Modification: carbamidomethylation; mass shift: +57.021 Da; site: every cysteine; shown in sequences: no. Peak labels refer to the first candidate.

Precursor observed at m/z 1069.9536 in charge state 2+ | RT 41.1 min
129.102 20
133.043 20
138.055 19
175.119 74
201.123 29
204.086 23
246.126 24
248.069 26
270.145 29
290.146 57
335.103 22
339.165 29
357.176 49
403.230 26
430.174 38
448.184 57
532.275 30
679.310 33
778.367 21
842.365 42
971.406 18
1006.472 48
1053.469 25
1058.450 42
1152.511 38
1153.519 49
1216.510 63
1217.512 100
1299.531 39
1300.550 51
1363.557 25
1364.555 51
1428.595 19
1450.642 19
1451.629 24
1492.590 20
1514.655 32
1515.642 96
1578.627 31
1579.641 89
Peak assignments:
175.119  y1 +R
290.146  y2 +D
403.230  y3 +I
532.275  y4 +E
679.310  y5 +M[Oxidation]
842.365  y6 +Y
971.406  y7 +E
1058.450  y8 +S
1216.510  y10 +GT
1363.557  y11 +M[Oxidation]
1578.627  y13 +SQ
201.123  b2 +IS
448.184  b4 +SC
778.367  y6-CH4SO
1152.511  y10-CH4SO
270.145  b3-H2O
430.174  b4-H2O
335.103  internal SSC
133.043  immonium C(cam)
1153.519  y10-CH4SO isotope
Sequence: ISSCISQM[Oxidation]GTSEYM[Oxidation]EIDR (99%)
Chemical formula: C85H139N23O35S3
Theoretical neutral mass: 2137.8966 Da
Precursor mass error: -1.9 ppm
Intensity explained: 48%
Bond coverage: 13 of 17
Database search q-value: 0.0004
Species: Stylophora pistillata
Order taken from the database: I1-S2, S3-C4, S6-Q7, G9-T10

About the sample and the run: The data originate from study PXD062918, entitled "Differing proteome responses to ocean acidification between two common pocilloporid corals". Biological source: Stylophora pistillata. The study asks how two pocilloporid corals, Stylophora pistillata and Pocillopora damicornis, adjust their proteomes to ocean acidification. Colonies were kept for about two months in seawater at control (~480 ppm), moderate (~940 ppm) or high (~2800 ppm) pCO2, and whole-body tissue was analysed by label-free quantitative proteomics with three or more replicates per species and treatment. Sample conditions: material: whole body tissue; treatment: seawater pCO2 ~480 ppm (control); time: 62 days; medium: seawater at 28 C; method: Q Exactive HF, label-free. Enzyme used for proteolysis: trypsin. Which fragmentation method? HCD.